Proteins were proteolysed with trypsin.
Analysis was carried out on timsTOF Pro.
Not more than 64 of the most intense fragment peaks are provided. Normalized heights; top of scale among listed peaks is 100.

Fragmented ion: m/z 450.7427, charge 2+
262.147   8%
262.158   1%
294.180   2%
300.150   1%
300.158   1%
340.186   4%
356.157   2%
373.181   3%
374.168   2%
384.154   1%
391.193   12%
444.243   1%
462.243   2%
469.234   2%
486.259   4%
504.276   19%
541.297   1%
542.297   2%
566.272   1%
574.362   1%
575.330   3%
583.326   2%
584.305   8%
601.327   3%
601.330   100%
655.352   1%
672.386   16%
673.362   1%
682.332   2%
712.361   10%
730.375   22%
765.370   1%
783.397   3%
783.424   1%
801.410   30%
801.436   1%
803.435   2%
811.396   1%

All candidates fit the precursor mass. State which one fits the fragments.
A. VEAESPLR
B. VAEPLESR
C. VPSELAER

VAEPLESR, choice B.

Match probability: 99%
What each peak is: 262.147 y2; 300.158 b3; 340.186 int(EPL); 373.181 y3-H2O; 374.168 y3-NH3; 391.193 y3; 504.276 y4; 583.326 y5-H2O; 584.305 y5-NH3; 601.330 y5; 712.361 y6-H2O; 730.375 y6; 783.397 y7-H2O; 801.410 y7